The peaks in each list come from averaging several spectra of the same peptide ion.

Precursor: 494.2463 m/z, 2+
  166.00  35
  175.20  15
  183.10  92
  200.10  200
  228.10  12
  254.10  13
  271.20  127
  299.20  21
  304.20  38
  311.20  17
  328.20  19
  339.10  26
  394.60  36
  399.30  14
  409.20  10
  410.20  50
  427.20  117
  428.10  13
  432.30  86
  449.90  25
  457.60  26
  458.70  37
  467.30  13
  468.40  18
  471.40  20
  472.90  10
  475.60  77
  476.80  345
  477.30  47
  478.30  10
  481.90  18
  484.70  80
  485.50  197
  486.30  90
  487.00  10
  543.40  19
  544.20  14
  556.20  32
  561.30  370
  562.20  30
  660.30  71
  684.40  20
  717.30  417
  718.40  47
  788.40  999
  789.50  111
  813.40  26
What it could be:
- AQAGVEQER | firm
Explained intensity: 75% | Cleavages seen: 8 of 8 | From protein: Eukaryotic translation initiation factor 3 subunit A (tif32, O74760) | Protein positions: 549-557
Ion assignments:
| m/z | ion |
|---|---|
| 304.20 | y2 |
| 432.30 | y3 |
| 561.30 | y4 |
| 660.30 | y5 |
| 717.30 | y6 |
| 788.40 | y7 |
| 458.70 | y8^2 |
| 200.10 | b2 |
| 271.20 | b3 |
| 328.20 | b4 |
| 427.20 | b5 |
| 556.20 | b6 |
| 684.40 | b7 |
| 813.40 | b8 |
| 183.10 | b2-17 |
| 410.20 | b5-17 |
| 485.50 | precursor-18^2 |
| 428.10 | b5+i |
| 562.20 | y4+i |
| 718.40 | y6+i |
| 789.50 | y7+i |

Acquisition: Sample from Schizosaccharomyces pombe. These are CID spectra. The fragment scans are low resolution (about ±0.5 m/z).